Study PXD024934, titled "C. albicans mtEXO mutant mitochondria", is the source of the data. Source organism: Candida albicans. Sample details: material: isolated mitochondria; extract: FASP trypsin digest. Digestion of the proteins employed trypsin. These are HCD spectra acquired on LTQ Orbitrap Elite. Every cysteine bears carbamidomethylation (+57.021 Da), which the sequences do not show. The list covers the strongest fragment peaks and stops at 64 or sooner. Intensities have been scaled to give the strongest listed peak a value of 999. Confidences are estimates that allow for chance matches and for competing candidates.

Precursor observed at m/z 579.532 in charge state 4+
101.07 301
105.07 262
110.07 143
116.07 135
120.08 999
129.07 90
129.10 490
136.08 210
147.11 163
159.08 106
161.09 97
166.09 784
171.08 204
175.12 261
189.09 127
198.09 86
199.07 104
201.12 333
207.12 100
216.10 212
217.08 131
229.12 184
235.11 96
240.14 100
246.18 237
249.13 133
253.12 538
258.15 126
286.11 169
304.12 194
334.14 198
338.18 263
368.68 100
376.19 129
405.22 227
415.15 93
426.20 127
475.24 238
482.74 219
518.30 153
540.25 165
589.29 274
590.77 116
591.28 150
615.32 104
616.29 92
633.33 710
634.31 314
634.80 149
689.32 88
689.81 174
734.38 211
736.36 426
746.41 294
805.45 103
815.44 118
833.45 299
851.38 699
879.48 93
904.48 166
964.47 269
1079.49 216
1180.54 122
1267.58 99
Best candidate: KEFIDLSSQSTDIDFNHYR
Chance of being right: 0.99
Monoisotopic mass: 2314.0866 Da
Intensity explained: 69%
Cleavages seen: 16 of 18
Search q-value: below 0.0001
Protein: ATP synthase subunit d, mitochondrial (ATP7, Q59PV8)
Taxon: Candida albicans
Observed mass: 2314.099 Da
Annotated peaks:
* 101.07 = Imm-Q
* 110.07 = Imm-H
* 120.08 = Imm-F
* 136.08 = Imm-Y
* 161.09 = int. ST-CO
* 171.08 = int. ST-H2O
* 175.12 = y1
* 189.09 = int. ST
* 198.09 = int. SQ-H2O
* 199.07 = int. TD-H2O
* 201.12 = int. LS
* 216.10 = int. SQ
* 217.08 = int. TD
* 229.12 = int. ID
* 240.14 = b2-H2O
* 258.15 = b2
* 286.11 = int. STD-H2O
* 304.12 = int. STD
* 338.18 = y2
* 368.68 = y5^2+
* 376.19 = int. FID
* 405.22 = b3
* 426.20 = y6^2+
* 475.24 = y3
* 482.74 = y7^2+
* 518.30 = b4
* 540.25 = y8^2+
* 589.29 = y4
* 590.77 = y9^2+
* 591.28 = y9^2+ isotope
* 615.32 = b5-H2O
* 633.33 = b5
* 689.32 = y11-H2O^2+
* 689.81 = y11-NH3^2+
* 736.36 = y5
* 746.41 = b6
* 805.45 = a7
* 815.44 = b7-H2O
* 833.45 = b7
* 851.38 = y6
* 964.47 = y7
* 1079.49 = y8
* 1180.54 = y9
* 1267.58 = y10